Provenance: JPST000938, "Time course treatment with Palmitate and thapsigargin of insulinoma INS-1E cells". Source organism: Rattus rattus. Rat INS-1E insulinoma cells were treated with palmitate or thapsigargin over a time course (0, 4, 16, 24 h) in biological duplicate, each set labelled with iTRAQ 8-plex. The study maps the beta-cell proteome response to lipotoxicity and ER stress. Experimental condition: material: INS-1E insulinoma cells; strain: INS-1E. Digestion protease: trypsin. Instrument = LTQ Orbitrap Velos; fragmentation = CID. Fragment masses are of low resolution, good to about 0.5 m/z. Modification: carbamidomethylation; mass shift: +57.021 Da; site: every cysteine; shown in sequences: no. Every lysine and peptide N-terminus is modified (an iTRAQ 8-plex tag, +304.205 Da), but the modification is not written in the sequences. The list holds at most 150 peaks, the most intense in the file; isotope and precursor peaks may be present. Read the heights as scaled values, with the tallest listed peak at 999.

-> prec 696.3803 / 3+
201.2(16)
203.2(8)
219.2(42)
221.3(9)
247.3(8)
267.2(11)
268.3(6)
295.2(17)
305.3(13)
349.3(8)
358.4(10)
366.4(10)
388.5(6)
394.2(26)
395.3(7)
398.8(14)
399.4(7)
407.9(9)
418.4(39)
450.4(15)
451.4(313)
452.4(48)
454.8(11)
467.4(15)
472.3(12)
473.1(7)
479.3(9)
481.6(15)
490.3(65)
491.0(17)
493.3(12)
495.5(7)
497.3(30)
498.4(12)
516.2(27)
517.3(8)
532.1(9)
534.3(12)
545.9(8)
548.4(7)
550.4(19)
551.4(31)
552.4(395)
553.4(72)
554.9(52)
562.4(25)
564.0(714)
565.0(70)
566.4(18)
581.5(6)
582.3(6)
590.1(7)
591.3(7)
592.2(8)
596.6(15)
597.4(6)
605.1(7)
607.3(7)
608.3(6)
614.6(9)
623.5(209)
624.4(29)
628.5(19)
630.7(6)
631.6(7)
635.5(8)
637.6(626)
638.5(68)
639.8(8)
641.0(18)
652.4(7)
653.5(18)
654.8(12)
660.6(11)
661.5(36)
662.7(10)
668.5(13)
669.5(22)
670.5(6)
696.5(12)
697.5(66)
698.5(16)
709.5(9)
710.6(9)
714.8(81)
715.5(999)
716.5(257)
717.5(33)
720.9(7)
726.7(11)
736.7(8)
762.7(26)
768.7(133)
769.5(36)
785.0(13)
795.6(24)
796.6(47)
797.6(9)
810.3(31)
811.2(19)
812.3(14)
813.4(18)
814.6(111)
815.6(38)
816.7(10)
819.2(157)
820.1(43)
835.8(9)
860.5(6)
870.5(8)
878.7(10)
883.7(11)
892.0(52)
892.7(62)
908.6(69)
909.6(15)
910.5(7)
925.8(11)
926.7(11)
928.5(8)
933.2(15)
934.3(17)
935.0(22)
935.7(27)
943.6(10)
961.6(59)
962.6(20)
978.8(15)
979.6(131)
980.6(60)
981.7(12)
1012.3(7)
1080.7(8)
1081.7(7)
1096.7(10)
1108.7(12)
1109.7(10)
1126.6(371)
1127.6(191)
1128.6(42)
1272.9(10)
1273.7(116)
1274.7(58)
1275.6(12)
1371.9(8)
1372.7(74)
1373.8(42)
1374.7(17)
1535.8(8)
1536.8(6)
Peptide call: LFDDLAM[Oxidation]FVYTK [confident, 99%]
Chemical formula: C84[13C]14H151N19[15N]2O26S | Calculated mass: 2086.1270 Da | Matched intensity: 69% | Backbone bonds with an ion: 9 of 11 | Protein match: Peroxisomal biogenesis factor 11 gamma (Pex11g, D4AEJ6)
Matched peaks: 418.4: b1, 451.4: y1, 452.4: y1 isotope, 490.3: b6++, 552.4: y2, 553.4: y2 isotope, 564.0: b7++, 637.6: b8++, 715.5: y3, 716.5: y3 isotope, 768.7: b10++, 795.6: b4, 796.6: y4-H2O, 797.6: y4-H2O isotope, 814.6: y4, 815.6: y4 isotope, 819.2: b11++, 908.6: b5, 909.6: b5 isotope, 979.6: b6, 980.6: b6 isotope, 1126.6: b7, 1127.6: b7 isotope, 1273.7: b8, 1274.7: b8 isotope, 1372.7: b9, 1373.8: b9 isotope